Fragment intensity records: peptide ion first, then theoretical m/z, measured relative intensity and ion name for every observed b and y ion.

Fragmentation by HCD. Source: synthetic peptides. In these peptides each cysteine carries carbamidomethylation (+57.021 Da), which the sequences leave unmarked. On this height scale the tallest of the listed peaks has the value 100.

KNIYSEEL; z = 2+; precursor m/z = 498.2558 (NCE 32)
(132.102,100.00%) <y1>
(261.145,8.00%) <y2>
(356.229,24.00%) <b3>
(519.293,28.00%) <b4>
(606.325,18.01%) <b5>
(735.367,47.00%) <b6>
(864.410,33.01%) <b7>

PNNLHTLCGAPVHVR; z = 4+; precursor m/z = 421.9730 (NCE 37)
(175.119,45.00%) <y1>
(206.127,21.00%) <y3++>
(212.103,18.01%) <b2>
(255.661,3.00%) <y4++>
(274.187,35.01%) <y2>
(288.648,15.00%) <b5++>
(304.187,29.00%) <y5++>
(326.146,28.00%) <b3>
(339.172,18.99%) <b6++>
(411.246,91.99%) <y3>
(439.230,11.00%) <b4>
(504.240,4.00%) <b9++>
(510.315,37.99%) <y4>
(576.289,9.00%) <b5>
(607.367,100.00%) <y5>
(678.405,9.00%) <y6>
(735.426,26.00%) <y7>
(895.457,13.00%) <y8>

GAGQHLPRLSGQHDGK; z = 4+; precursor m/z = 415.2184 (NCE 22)
(204.134,16.66%) <y2>
(403.223,8.33%) <y11+++>
(448.909,25.00%) <y12+++>
(485.580,33.33%) <b14+++>
(504.587,8.33%) <b15+++>
(510.603,100.00%) <y14+++>
(547.789,8.33%) <y10++>
(601.823,8.33%) <b12++>

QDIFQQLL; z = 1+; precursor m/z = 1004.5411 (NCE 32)
(132.102,11.00%) <y1>
(244.093,66.99%) <b2>
(245.186,9.00%) <y2>
(357.177,100.00%) <b3>
(373.245,9.00%) <y3>
(504.245,38.99%) <b4>
(632.304,30.00%) <b5>
(760.362,21.00%) <b6>
(873.446,10.00%) <b7>